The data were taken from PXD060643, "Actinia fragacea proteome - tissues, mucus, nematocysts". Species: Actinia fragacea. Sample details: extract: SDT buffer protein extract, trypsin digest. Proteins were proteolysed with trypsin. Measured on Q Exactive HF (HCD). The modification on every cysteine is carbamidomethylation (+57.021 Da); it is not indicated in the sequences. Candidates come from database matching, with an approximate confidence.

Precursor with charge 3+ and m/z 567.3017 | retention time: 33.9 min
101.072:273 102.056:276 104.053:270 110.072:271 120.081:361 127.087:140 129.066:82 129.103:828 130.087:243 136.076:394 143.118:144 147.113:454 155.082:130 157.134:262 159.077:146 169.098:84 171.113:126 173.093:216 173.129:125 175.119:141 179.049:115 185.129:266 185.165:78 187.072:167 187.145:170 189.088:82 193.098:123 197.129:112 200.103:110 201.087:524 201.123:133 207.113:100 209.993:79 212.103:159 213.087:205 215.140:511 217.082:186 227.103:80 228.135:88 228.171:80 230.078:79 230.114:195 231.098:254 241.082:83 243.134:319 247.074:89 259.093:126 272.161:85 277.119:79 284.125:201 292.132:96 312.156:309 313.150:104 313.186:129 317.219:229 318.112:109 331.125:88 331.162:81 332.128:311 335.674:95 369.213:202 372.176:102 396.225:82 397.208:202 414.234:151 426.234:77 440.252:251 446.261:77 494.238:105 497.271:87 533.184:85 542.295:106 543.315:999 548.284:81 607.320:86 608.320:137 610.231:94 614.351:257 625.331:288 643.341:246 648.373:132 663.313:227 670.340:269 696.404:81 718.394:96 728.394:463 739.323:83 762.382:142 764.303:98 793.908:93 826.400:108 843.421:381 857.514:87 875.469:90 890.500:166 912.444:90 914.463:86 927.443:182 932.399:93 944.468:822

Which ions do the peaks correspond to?
* 147.113 = y1 +K
* 317.219 = y3 +GI
* 446.261 = y4 +E
* 543.315 = y5 +P
* 272.161 = y5^2
* 614.351 = y6 +A
* 728.394 = y7 +N
* 843.421 = y8 +D
* 944.468 = y9 +T
* 793.908 = y15^2
* 185.129 = b2 +IA
* 313.186 = b3 +Q
* 414.234 = b4 +T
* 542.295 = b5 +Q
* 643.341 = b6 +T
* 129.103 = y1-H2O
* 130.087 = y1-NH3
* 826.400 = y8-NH3
* 927.443 = y9-NH3
* 396.225 = b4-H2O
* 397.208 = b4-NH3
* 625.331 = b6-H2O
* 157.134 = a2
* 284.125 = int. PEG
* 313.150 = int. TQT-H2O
* 331.125 = int. TDN
* 331.162 = int. TQT
* 101.072 = immonium Q
* 102.056 = immonium E

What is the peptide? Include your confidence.
1. IAQTQTITDNAPEGIK (high)
Probably mixed in: EELVDCLQK/2 at m/z 567.28, with b2 259.093, b3 372.176, y4 548.284, y5 663.313, y6 762.382, y7 875.469